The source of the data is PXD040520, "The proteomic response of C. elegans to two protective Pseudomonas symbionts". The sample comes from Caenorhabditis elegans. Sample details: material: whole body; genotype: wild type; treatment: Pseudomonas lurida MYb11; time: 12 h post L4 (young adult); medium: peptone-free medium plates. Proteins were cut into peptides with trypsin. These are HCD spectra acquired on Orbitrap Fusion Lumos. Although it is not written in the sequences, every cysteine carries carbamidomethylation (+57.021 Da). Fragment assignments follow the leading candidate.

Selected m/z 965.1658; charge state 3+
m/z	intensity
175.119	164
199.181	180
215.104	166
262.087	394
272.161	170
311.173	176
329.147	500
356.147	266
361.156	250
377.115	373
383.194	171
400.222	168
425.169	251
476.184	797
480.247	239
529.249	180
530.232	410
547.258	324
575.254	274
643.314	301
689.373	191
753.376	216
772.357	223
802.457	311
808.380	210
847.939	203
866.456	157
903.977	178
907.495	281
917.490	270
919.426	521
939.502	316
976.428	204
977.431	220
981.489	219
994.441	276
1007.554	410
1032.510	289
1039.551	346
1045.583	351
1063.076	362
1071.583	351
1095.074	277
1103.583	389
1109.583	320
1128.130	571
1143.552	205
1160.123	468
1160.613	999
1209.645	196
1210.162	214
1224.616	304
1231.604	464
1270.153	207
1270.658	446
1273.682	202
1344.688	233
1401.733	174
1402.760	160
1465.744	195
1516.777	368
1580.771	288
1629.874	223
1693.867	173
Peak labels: y1 (175.119), b2 (215.104), internal SIA (272.161), b3 (329.147), internal NM[+15.9949]V (361.156), internal DNM[+15.9949] (377.115), internal QSIA (400.222), b4 (476.184), b5 (575.254), y6-CH4SO (689.373), y6 (753.376), y7-CH4SO (802.457), y7 (866.456), y15²⁺ (903.977), y16-CH4SO²⁺ (907.495), y8-CH4SO (917.490), y16²⁺ (939.502), y8 (981.489), y18-CH4SO²⁺ (1007.554), y18²⁺ (1039.551), y9-CH4SO (1045.583), y19-CH4SO²⁺ (1071.583), y19-NH3²⁺ (1095.074), y19²⁺ (1103.583), y9 (1109.583), y20-CH4SO²⁺ (1128.130), y20²⁺ (1160.123), y10-CH4SO (1160.613), y21²⁺ (1209.645), y10 (1224.616), y12 (1465.744), y13-CH4SO (1516.777), y13 (1580.771), y14-CH4SO (1629.874), y14 (1693.867)
Sequence: VDNM[+15.9949]VIQSIALLDQLDKDINLFGM[+15.9949]R [0.99]
Chemical formula: C125H209N33O41S2
Calculated monoisotopic mass: 2892.4725 Da
Matched intensity: 59%
Taxon: Caenorhabditis elegans
Likely co-fragmented peptide: QTM[+15.9949]VAMSQTPEESLLAQLFEYGFEK, 3+, precursor 965.13. Ions: y4 (480.247), b5 (547.258), y5 (643.314), y6 (772.357), y7 (919.426), b9 (994.441), y8 (1032.510), y10 (1231.604), y11 (1344.688)